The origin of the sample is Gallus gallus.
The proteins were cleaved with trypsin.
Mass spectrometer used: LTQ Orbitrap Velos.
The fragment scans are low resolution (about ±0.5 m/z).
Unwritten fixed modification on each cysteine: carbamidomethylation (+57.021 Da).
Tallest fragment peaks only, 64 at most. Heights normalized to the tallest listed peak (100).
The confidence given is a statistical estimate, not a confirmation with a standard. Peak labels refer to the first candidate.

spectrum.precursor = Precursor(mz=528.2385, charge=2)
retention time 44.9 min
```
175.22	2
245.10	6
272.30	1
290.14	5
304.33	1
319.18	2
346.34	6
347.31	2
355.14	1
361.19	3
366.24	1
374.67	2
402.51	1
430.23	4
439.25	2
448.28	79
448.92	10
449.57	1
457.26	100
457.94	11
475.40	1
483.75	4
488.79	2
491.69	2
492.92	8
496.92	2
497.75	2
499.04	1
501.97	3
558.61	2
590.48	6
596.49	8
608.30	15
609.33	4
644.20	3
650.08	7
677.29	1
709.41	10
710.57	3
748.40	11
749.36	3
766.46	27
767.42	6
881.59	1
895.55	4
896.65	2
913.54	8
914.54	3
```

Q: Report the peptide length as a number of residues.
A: Its length is 9 residues.

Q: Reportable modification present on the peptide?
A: No, none.

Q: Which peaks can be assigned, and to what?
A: [(175.22, "y1"), (361.19, "y2"), (709.41, "y5"), (766.46, "y6"), (913.54, "y7"), (457.26, "y7++"), (492.92, "y8++"), (290.14, "b3"), (748.40, "y6-H2O"), (895.55, "y7-H2O"), (448.28, "y3 or b5"), (608.30, "y4 or b6"), (710.57, "y5 isotope"), (767.42, "y6 isotope"), (896.65, "y7-H2O isotope"), (914.54, "y7 isotope")]

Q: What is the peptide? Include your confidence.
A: AAFGTCSWR
ID confidence: firm

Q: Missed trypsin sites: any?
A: The peptide contains none.